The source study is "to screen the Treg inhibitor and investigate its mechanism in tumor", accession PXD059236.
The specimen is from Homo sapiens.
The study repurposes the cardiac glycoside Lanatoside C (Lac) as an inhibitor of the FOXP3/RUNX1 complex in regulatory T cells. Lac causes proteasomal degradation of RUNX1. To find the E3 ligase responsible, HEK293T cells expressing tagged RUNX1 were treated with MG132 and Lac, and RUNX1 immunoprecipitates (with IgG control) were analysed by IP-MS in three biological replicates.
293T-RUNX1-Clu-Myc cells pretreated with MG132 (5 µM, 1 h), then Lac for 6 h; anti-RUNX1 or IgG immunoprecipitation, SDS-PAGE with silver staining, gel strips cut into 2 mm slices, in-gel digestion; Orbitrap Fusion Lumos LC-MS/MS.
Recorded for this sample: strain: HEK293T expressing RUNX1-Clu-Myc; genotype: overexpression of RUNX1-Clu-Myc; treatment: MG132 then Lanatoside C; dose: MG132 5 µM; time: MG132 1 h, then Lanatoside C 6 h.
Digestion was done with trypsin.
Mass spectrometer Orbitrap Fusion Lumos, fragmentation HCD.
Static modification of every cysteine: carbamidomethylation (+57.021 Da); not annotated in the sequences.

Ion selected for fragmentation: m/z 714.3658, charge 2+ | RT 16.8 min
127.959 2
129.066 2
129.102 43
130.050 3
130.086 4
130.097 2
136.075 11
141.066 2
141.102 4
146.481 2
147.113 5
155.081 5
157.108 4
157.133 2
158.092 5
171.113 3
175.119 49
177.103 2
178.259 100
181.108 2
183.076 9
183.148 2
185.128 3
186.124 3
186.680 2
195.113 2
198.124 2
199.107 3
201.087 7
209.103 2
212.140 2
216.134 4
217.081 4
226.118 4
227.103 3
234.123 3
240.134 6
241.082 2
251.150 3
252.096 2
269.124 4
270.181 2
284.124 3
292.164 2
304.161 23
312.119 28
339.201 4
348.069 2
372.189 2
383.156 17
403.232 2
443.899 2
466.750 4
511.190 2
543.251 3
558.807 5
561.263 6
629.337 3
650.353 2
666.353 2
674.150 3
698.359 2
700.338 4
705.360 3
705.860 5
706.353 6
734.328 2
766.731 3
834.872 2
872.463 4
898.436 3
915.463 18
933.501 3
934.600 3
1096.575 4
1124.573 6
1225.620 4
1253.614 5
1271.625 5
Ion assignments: {"155.081": "a2", "157.108": "y1-H2O", "158.092": "y1-NH3", "175.119": "y1", "183.076": "b2", "284.124": "a3", "304.161": "y2", "312.119": "b3", "383.156": "b4", "466.750": "y7++", "543.251": "y4-H2O", "558.807": "y9++", "561.263": "y4", "700.338": "y5-NH3", "705.360": "parent-H2O++", "705.860": "parent-H2O++ isotope", "915.463": "y7-NH3", "1096.575": "a10", "1124.573": "b10", "1225.620": "a11", "1253.614": "b11"}
Rank 1: (-17.03)-QAEAISKRQEER
Estimated confidence: 99%
Alternatives: n/a
Calculated mass: 1426.7165 Da; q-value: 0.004; Organism: Homo sapiens; Observed mass: 1426.717 Da